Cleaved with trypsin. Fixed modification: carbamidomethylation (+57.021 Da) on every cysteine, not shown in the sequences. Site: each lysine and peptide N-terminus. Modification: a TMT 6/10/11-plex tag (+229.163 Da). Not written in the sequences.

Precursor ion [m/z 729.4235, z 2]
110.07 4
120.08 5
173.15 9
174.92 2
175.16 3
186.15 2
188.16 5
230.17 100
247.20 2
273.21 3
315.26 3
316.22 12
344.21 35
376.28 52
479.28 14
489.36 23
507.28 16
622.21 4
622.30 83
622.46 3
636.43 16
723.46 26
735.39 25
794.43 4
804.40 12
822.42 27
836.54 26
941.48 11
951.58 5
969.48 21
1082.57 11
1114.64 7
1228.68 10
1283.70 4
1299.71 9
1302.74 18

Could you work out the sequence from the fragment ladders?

From precursor m/z 729.4235 and charge 2+, the neutral mass comes to 1456.832 Da.

y series | from C-terminus | start H2O + H+ (19.018):
y1 376.28: +357.26 = K(+229.16)
y2 489.36: +113.08 = L/I
y3 636.43: +147.07 = F
y4 723.46: +87.03 = S
y5 836.54: +113.08 = L/I
y6 951.58: +115.04 = D
y7 1114.64: +163.06 = Y
Taking the last y ion from MH+ leaves 343.20 = N with the terminal +229.16

Take a proton (1.007) as the start and read the b series from the N-terminus:
b1 344.21: +343.20 = N with the terminal +229.16
b2 507.28: +163.07 = Y
b3 622.30: +115.02 = D
b4 735.39: +113.09 = L/I
b5 822.42: +87.03 = S
b6 969.48: +147.06 = F
b7 1082.57: +113.09 = L/I
Delta mass, final b ion to full peptide (MH+ minus water): 357.26 = K(+229.16)

The sequence assigned to this spectrum is NYDLSFLK, and its computed mass is 1456.833 Da. The masses do not tell L from I, so that choice is not read from the ladders.

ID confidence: 0.99
Interpreted peaks: F immonium = 120.08, tag ion = 230.17, a1 = 316.22, b1 = 344.21, y1 = 376.28, a2 = 479.28, y2 = 489.36, b2 = 507.28, b3 = 622.30, y3 = 636.43, y4 = 723.46, b4 = 735.39, b5-H2O = 804.40, b5 = 822.42, y5 = 836.54, y6 = 951.58, b6 = 969.48, b7 = 1082.57, y7 = 1114.64